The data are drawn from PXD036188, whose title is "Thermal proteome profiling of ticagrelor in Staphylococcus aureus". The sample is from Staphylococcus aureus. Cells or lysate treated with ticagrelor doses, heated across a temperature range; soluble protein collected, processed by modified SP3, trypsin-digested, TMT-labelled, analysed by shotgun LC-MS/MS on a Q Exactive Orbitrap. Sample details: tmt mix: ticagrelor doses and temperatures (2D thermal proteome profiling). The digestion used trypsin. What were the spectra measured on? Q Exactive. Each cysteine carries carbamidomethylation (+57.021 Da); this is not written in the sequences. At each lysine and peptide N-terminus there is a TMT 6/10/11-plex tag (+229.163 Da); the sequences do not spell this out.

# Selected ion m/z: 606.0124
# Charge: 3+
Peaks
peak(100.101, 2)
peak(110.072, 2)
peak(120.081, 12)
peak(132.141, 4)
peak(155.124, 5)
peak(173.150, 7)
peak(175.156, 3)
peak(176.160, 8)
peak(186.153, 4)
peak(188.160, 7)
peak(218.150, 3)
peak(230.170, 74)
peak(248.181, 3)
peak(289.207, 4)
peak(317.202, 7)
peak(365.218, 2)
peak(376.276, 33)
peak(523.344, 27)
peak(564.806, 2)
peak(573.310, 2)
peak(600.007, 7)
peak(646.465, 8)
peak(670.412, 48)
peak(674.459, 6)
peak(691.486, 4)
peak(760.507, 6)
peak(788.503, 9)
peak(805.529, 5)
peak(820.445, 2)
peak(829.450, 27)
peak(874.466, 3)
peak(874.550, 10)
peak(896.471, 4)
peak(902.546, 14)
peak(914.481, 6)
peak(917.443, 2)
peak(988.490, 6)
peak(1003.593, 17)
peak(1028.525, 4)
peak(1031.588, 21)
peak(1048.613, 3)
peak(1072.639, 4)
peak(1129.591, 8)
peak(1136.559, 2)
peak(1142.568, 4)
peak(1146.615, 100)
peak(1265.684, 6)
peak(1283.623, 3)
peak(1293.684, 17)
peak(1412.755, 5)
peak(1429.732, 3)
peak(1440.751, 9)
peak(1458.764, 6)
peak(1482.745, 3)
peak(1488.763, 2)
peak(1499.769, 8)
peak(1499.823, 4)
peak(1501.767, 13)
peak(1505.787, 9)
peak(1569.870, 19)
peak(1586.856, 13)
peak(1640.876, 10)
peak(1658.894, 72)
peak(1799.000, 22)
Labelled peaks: 120.081 = immonium F, 230.170 = cleaved tag, 289.207 = a1, 317.202 = b1, 376.276 = y1, 523.344 = y2, 564.806 = b6-H2O^2+, 600.007 = precursor-H2O^3+, 646.465 = a2, 670.412 = y3, 674.459 = b2, 760.507 = a3, 788.503 = b3, 874.550 = a4, 896.471 = y5-H2O, 902.546 = b4, 914.481 = y5, 1003.593 = a5, 1028.525 = y6, 1031.588 = b5, 1129.591 = b6-NH3, 1142.568 = y7, 1146.615 = b6, 1265.684 = a7, 1293.684 = b7, 1412.755 = a8, 1440.751 = b8, 1499.823 = y8
Hits: {"SKNNEDFFK": "99%"}
PTMs: only the fixed ones
Calculated mass: 1815.0135 Da
Error: +1.0 ppm
Share of listed intensity explained: 61%
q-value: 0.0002
Observed mass: 1815.015 Da
Order not fixed by the main ion series: none